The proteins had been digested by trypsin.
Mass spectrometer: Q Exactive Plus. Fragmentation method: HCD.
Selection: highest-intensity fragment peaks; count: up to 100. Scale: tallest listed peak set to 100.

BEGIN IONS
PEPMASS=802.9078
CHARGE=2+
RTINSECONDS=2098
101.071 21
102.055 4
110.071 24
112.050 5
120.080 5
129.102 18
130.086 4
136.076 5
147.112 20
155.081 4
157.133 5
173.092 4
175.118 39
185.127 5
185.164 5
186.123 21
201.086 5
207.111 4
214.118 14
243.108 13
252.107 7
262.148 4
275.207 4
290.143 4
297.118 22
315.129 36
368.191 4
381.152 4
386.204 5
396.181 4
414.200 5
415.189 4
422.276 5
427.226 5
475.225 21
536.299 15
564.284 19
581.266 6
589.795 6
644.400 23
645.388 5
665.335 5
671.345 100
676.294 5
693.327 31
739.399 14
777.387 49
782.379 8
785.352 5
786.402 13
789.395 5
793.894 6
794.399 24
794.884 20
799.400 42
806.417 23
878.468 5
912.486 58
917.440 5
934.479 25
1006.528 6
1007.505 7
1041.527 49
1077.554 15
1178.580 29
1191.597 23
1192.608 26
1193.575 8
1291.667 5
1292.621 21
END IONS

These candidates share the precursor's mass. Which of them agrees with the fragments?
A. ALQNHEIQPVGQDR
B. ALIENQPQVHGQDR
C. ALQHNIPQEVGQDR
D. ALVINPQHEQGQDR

It is A, ALQNHEIQPVGQDR.

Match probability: 99%
Annotated peaks: 175.118 y1, 290.143 y2, 475.225 y4, 671.345 y6, 799.400 y7, 912.486 y8, 1041.527 y9, 1178.580 y10, 589.795 y10²⁺, 1292.621 y11, 185.127 b2, 427.226 b4, 564.284 b5, 693.327 b6, 806.417 b7, 934.479 b8, 782.379 y7-NH3, 676.294 b6-NH3, 789.395 b7-NH3, 917.440 b8-NH3, 157.133 a2, 665.335 a6, 793.894 prec-H2O²⁺, 794.399 prec-NH3²⁺, 243.108 int. QN, 252.107 int. NH, 381.152 int. NHE, 101.071 imm. Q, 102.055 imm. E, 110.071 imm. H